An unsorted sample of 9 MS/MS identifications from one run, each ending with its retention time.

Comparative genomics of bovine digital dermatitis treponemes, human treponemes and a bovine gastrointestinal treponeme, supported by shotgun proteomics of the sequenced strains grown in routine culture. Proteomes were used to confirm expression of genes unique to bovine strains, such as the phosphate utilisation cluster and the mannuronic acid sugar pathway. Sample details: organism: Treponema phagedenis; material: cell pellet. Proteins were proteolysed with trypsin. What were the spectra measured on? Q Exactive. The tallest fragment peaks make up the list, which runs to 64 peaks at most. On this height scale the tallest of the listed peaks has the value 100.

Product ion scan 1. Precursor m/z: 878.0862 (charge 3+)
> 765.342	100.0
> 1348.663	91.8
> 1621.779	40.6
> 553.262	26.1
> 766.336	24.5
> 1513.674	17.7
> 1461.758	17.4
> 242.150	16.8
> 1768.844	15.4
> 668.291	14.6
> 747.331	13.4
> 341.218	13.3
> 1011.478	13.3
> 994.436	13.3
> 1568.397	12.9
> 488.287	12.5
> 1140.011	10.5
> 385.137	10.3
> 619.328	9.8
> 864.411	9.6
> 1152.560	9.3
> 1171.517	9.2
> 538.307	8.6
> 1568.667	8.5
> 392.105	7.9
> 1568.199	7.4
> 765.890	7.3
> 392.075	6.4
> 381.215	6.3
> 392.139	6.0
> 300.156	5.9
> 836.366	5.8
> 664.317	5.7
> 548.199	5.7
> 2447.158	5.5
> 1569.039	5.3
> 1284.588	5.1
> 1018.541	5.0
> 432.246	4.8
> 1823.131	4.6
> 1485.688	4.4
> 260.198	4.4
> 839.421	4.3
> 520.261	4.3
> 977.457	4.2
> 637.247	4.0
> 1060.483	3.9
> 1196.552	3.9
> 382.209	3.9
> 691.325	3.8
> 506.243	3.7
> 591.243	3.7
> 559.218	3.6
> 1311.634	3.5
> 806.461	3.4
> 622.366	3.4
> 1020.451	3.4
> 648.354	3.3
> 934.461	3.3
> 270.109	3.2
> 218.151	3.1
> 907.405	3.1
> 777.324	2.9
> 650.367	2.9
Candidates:
1) AGLISAHRPDSQDIC[Carbamidomethyl]FVPN[Deamidated]GDYAK [almost certain, 99%]
Assigned peaks:
218.151 y2
242.150 b3
270.109 internal PN[Deamidated]G
381.215 y3
385.137 internal PN[Deamidated]GD
506.243 y9 2+
520.261 internal IC[Carbamidomethyl]FV
548.199 internal PN[Deamidated]GDY
553.262 y5
622.366 a7
650.367 b7
668.291 y6
747.331 y7-H2O
765.342 y7
806.461 b8
864.411 y8
934.461 b17 2+
1011.478 y9
1018.541 b10
1060.483 y18 2+
1171.517 y10
1284.588 y11
1348.663 b13
1461.758 b14
1621.779 b15
1768.844 b16
tR = 48.8 min

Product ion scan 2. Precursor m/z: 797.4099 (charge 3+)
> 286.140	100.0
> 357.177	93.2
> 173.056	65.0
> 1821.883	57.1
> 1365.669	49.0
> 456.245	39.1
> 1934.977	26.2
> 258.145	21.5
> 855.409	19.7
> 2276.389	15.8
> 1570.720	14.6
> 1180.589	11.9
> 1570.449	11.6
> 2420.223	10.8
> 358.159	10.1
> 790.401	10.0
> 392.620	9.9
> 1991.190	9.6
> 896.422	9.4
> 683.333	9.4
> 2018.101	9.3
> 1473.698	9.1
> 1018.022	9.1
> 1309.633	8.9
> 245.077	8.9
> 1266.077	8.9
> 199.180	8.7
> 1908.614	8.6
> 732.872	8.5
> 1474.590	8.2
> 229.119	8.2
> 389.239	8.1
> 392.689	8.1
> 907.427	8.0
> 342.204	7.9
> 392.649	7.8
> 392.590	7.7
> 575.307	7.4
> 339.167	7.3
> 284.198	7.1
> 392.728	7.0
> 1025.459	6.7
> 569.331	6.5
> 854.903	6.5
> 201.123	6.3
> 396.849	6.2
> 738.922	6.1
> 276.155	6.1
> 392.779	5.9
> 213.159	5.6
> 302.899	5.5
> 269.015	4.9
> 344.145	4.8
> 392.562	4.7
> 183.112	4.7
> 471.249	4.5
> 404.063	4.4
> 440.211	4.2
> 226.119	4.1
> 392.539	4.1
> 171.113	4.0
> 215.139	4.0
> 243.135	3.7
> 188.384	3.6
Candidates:
1) [Carbamyl]-EIAVLLDEVGGADKFNTGEIEK [highly likely, 90%]
Assigned peaks:
171.113 internal AV
173.056 b1
201.123 internal LD-CO
213.159 internal VL
215.139 internal EI-CO
229.119 internal LD
243.135 internal EI
245.077 internal DE
258.145 a2
276.155 y2
284.198 internal IAV
286.140 b2
339.167 b3-H2O
342.204 internal LLD
344.145 internal DEV
357.177 b3
358.159 internal LDE
389.239 y3
456.245 b4
471.249 internal LLDE
569.331 b5
575.307 y5
683.333 y13 2+
732.872 y14 2+
790.401 y7
854.903 y16 2+
1180.589 y10
1365.669 y13
1821.883 y17
1934.977 y18
tR = 83.5 min

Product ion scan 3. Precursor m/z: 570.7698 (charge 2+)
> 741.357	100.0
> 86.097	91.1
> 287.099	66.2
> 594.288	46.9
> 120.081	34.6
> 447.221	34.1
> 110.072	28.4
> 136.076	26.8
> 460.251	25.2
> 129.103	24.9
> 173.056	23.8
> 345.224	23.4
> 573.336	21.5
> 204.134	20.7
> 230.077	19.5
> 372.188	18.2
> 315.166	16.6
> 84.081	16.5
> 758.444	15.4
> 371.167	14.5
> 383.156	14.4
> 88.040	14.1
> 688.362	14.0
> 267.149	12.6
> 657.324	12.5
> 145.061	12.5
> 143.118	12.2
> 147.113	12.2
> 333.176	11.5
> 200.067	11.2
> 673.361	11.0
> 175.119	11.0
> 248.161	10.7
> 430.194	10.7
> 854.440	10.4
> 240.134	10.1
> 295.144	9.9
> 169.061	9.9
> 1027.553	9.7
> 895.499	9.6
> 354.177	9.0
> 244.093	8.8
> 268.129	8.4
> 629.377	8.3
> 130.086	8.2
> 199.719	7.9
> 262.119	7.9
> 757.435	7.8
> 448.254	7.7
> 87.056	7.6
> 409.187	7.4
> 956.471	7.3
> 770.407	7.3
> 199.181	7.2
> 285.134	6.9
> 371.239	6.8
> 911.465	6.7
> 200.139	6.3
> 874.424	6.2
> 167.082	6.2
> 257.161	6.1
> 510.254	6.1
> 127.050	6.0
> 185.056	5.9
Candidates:
1) DGGGIFFNEGK [almost certain, 99%]
Assigned peaks:
84.081 immonium K-NH3
86.097 immonium L/I
87.056 immonium N
88.040 a1
120.081 immonium F
129.103 y1-H2O
130.086 y1-NH3
145.061 a2
147.113 y1
173.056 b2
204.134 y2
230.077 b3
244.093 internal NE
262.119 internal FN
267.149 internal FF-CO
287.099 b4
295.144 internal FF
315.166 y3-H2O
333.176 y3
409.187 internal FFN
430.194 y4-NH3
447.221 y4
594.288 y5
741.357 y6
854.440 y7
911.465 y8
tR = 51.4 min

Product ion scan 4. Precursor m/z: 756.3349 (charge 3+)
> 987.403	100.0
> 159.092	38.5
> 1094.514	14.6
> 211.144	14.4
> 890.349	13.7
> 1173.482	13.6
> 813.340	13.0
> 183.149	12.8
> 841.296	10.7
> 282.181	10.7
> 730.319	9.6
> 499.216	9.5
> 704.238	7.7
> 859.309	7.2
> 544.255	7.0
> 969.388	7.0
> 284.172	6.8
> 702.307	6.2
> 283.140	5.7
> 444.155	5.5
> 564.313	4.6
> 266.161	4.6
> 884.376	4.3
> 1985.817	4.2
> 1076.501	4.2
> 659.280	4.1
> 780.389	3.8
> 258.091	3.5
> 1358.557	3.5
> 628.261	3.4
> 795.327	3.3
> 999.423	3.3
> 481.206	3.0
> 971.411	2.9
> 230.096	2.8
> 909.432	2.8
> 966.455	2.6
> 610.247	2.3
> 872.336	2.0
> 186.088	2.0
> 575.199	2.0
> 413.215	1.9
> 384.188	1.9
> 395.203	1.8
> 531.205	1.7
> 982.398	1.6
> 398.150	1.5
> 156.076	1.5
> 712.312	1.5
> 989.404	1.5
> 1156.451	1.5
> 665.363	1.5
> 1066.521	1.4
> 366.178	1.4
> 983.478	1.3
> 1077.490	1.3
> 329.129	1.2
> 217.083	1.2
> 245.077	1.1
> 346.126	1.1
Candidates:
1) PLAPGQTDEGQWPC[Carbamidomethyl]ADMEHK [almost certain, 99%]
Assigned peaks:
159.092 immonium W
183.149 a2
186.088 internal GQ
211.144 b2
217.083 internal TD
230.096 internal PC[Carbamidomethyl]-CO
245.077 internal DE
258.091 internal PC[Carbamidomethyl]
266.161 y2-H2O
282.181 b3
283.140 internal PGQ
284.172 y2
329.129 internal PC[Carbamidomethyl]A
346.126 internal TDE
384.188 internal PGQT
395.203 y3-H2O
398.150 internal MEH
413.215 y3
444.155 internal PC[Carbamidomethyl]AD
499.216 internal PGQTD
544.255 y4
564.313 b6
575.199 internal PC[Carbamidomethyl]ADM
628.261 internal PGQTDE
659.280 y5
665.363 b7
704.238 internal PC[Carbamidomethyl]ADME
712.312 y6-H2O
730.319 y6
780.389 b8
872.336 y7-H2O
890.349 y7
909.432 b9
966.455 b10
969.388 y8-H2O
987.403 y8
1066.521 a11
1076.501 b11-H2O
1077.490 b11-NH3
1094.514 b11
1156.451 y9-NH3
1173.482 y9
1358.557 y11
1985.817 y17
tR = 43.7 min

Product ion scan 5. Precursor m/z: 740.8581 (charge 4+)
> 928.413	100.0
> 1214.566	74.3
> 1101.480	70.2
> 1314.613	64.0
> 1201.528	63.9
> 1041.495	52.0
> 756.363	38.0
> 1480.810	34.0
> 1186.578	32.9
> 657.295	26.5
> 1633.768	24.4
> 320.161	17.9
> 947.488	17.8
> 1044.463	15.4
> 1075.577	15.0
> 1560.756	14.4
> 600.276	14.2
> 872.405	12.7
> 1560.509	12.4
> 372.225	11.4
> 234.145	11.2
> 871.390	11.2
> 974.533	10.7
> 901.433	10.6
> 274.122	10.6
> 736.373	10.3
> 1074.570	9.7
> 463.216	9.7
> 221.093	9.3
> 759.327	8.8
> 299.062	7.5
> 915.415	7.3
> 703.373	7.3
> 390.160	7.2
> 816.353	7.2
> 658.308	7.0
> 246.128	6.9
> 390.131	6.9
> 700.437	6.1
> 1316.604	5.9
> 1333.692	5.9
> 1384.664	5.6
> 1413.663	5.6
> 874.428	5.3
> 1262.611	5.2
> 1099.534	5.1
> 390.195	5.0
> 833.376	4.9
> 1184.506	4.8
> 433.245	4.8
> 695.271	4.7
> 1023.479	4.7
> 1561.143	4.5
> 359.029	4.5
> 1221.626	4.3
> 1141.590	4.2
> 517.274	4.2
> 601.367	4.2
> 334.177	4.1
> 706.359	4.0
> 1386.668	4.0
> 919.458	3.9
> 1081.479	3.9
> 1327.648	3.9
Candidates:
1) ADVSLDRN[Deamidated]GDGIIGYVLC[Carbamidomethyl]IGDVGHNDSK [highly likely, 90%]
Assigned peaks:
221.093 internal GY
234.145 y2
246.128 internal LC[Carbamidomethyl]-CO
274.122 internal LC[Carbamidomethyl]
320.161 internal GYV
334.177 internal IGY
433.245 internal IGYV
463.216 y4
600.276 y5
657.295 y6
756.363 y7
871.390 y8
872.405 b8
928.413 y9
1023.479 y10-H2O
1041.495 y10
1044.463 b10
1101.480 b11
1184.506 y11-NH3
1186.578 a12
1201.528 y11
1214.566 b12
1314.613 y12
1327.648 b13
1384.664 b14
1633.768 y15
tR = 73.2 min

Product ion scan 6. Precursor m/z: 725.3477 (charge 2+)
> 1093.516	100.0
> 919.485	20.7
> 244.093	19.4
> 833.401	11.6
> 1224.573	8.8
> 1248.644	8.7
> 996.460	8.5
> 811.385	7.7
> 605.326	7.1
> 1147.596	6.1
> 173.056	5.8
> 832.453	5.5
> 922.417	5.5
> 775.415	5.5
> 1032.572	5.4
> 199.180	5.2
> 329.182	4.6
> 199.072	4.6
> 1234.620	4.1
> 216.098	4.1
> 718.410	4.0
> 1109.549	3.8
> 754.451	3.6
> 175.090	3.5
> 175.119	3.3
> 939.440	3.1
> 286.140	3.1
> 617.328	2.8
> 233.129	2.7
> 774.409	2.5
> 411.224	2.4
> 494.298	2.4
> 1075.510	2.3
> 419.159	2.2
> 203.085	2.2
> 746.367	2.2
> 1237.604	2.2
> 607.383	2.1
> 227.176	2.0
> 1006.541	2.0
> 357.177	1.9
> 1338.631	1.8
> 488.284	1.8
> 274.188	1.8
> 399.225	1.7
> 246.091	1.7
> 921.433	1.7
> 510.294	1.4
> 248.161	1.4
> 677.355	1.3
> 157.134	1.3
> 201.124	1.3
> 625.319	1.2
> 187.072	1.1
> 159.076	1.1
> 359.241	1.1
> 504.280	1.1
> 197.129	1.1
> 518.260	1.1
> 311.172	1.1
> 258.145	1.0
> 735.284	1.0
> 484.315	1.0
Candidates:
1) N[Deamidated]GAIPYSEEEIAR [almost certain, 98%]
Assigned peaks:
173.056 b2
175.119 y1
216.098 a3
244.093 b3
329.182 a4
357.177 b4
359.241 y3
488.284 y4
617.328 y5
735.284 internal PYSEEE
746.367 y6
833.401 y7
996.460 y8
1075.510 y9-H2O
1093.516 y9
tR = 49.8 min

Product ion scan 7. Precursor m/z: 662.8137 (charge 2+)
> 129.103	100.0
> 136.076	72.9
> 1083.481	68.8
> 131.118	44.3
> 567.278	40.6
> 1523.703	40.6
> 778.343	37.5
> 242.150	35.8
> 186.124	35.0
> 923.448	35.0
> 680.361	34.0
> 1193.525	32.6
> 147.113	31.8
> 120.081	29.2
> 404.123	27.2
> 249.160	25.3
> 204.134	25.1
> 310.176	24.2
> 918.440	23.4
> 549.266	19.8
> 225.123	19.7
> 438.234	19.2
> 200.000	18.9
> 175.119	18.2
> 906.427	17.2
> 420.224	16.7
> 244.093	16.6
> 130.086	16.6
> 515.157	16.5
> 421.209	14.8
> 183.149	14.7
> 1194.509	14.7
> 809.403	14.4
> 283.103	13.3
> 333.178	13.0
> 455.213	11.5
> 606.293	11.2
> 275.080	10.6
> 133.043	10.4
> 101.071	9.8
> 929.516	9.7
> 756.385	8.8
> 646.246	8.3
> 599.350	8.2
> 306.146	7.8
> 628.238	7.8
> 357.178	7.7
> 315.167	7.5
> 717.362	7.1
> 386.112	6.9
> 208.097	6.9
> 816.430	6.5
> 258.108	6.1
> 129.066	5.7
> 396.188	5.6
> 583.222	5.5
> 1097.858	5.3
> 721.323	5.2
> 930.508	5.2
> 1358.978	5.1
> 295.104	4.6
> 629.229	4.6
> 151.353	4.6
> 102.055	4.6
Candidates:
1) IQC[Carbamidomethyl]NEIEQYK [almost certain, 99%]
Assigned peaks:
101.071 immonium Q
102.055 immonium E
129.103 y1-H2O
130.086 y1-NH3
133.043 immonium C(cam)
136.076 immonium Y
147.113 y1
225.123 b2-NH3
242.150 b2
244.093 internal NE
258.108 internal EQ
275.080 internal C[Carbamidomethyl]N
310.176 y2
357.178 internal NEI
386.112 internal C[Carbamidomethyl]NE-H2O
404.123 internal C[Carbamidomethyl]NE
420.224 y3-H2O
421.209 y3-NH3
438.234 y3
549.266 y4-H2O
567.278 y4
628.238 b5-NH3
680.361 y5
809.403 y6
906.427 y7-NH3
923.448 y7
1083.481 y8
1193.525 y9-H2O
1194.509 y9-NH3
tR = 33.5 min

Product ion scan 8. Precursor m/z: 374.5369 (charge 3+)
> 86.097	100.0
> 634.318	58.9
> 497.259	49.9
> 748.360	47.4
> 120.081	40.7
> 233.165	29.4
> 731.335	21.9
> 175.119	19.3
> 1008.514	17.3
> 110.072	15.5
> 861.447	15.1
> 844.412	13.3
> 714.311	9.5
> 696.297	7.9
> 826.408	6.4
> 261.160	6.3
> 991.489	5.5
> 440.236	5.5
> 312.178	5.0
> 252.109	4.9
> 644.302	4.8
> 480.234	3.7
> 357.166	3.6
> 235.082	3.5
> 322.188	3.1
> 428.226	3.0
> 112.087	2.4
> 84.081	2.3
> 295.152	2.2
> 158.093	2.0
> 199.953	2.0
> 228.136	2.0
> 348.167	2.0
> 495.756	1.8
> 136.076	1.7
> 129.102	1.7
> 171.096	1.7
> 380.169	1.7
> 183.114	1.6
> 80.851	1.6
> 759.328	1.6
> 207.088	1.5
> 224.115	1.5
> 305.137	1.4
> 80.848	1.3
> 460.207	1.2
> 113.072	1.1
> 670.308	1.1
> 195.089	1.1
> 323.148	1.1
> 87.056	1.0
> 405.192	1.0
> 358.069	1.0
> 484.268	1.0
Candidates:
1) IFLNHGQHR [almost certain, 99%]
Assigned peaks:
86.097 immonium L/I
87.056 immonium N
110.072 immonium H
112.087 immonium R-NH3
120.081 immonium F
158.093 y1-NH3
175.119 y1
195.089 internal HG
224.115 internal NH-CO
228.136 internal LN
233.165 a2
252.109 internal NH
261.160 b2
295.152 y2-NH3
312.178 y2
323.148 internal HGQ
440.236 y3
460.207 internal HGQH
480.234 y4-NH3
497.259 y4
634.318 y5
731.335 y6-NH3
748.360 y6
844.412 y7-NH3
861.447 y7
991.489 y8-NH3
1008.514 y8
tR = 19.7 min

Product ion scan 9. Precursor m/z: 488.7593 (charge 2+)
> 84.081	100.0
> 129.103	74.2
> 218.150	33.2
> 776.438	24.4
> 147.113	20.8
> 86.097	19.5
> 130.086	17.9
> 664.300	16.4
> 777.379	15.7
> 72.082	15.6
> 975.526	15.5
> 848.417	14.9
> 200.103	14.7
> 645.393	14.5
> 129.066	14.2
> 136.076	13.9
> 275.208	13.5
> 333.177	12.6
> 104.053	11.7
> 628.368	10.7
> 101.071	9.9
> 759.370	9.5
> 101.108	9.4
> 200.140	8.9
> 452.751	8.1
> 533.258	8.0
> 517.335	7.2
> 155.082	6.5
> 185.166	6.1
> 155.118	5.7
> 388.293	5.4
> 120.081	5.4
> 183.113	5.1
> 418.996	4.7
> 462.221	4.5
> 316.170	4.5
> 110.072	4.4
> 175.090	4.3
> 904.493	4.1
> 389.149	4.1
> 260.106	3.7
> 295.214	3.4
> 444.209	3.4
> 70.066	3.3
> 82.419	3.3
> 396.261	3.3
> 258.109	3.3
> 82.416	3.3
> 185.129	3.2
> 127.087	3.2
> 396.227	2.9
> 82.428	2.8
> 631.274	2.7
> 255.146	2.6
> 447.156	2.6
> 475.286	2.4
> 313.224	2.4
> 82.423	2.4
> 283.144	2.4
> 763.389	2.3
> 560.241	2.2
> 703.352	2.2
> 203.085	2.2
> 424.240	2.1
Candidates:
1) KALMAEN[Deamidated]AK [almost certain, 99%]
Assigned peaks:
84.081 immonium K-NH3
86.097 immonium L/I
101.108 a1
104.053 immonium M
129.103 y1-H2O
130.086 y1-NH3
147.113 y1
183.113 b2-NH3
200.140 b2
218.150 y2
295.214 b3-H2O
313.224 b3
316.170 internal ALM
333.177 y3
444.209 y4-H2O
447.156 internal MAEN[Deamidated]
462.221 y4
533.258 y5
664.300 y6
759.370 b7
777.379 y7
848.417 y8
tR = 18.3 min